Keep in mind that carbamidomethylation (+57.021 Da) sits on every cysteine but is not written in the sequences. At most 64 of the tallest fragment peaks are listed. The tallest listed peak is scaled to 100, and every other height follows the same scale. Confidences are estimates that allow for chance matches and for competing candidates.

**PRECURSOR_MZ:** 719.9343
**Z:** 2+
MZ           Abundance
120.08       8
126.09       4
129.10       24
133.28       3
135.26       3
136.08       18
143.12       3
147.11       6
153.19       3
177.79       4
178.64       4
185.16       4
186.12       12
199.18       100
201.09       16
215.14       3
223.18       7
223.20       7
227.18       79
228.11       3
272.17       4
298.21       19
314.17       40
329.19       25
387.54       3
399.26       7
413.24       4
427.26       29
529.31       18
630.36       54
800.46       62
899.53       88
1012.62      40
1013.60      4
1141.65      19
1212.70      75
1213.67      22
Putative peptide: LIAEIVK(ac)TSLGPR [90%]
PTMs: acetylation on K7 | Precursor error: -1.0 ppm | Explained intensity: 83% | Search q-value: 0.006 | Species: Nitrososphaera viennensis | Observed mass: 1437.854 Da | Order taken from the database: S9-L10, P12-R13
Peak labels: y2 +PR (272.17); y3 +G (329.19); y5 +SL (529.31); y6 +T (630.36); y7 +K(ac) (800.46); y8 +V (899.53); y9 +I (1012.62); y10 +E (1141.65); y11 +A (1212.70); b2 +LI (227.18); b3 +A (298.21); b4 +E (427.26); a2 (199.18); a4 (399.26); internal-AE (201.09); internal-IAE (314.17); internal-AEIV (413.24); Imm-K(ac)-NH3 (126.09); Imm-K(ac) (143.12)

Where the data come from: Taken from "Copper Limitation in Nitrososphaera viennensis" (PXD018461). Sampled organism(s): Nitrososphaera viennensis EN76. The sample: strain: EN76; material: cells; treatment: copper limitation (TETA chelator); time: 13 days; extract: TRIzol protein extract. Digestion: trypsin. Mass spectrometer used: Q Exactive Plus. These are deconvoluted peaks, so an ion of higher charge, the precursor included, can appear at its 1+ m/z.